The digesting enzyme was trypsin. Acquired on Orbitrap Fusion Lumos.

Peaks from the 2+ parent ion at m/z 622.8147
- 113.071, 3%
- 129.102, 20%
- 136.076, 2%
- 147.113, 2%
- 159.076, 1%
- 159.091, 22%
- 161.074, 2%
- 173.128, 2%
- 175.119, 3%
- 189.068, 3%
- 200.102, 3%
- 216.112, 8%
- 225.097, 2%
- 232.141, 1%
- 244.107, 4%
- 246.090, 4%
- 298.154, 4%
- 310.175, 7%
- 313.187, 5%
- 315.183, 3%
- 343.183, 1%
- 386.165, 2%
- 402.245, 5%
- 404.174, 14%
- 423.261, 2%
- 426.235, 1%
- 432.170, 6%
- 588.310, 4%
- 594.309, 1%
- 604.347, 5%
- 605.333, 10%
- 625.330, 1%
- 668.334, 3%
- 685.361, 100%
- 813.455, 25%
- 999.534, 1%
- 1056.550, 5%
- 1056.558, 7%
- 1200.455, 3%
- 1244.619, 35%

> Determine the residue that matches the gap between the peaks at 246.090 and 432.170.
The interval measures 186.080 and matches tryptophan (W), residue mass 186.079.

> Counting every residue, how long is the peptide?
12 residues in total.

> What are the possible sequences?
GMGWKPGEGIGR
ID confidence: 99%

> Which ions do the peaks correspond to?
m/z 175.119: y1
m/z 232.141: y2
m/z 402.245: y4
m/z 588.310: y6
m/z 685.361: y7
m/z 343.183: y7^2
m/z 813.455: y8
m/z 999.534: y9
m/z 1056.558: y10
m/z 189.068: b2
m/z 246.090: b3
m/z 432.170: b4
m/z 668.334: y7-NH3
m/z 161.074: a2
m/z 404.174: a4
m/z 1244.619: parent
m/z 216.112: int GW-CO
m/z 244.107: int GW
m/z 315.183: int WK
m/z 159.091: imm. W

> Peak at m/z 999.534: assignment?
m/z 999.534, ion y9, the last 9 residues (WKPGEGIGR), charge 1+.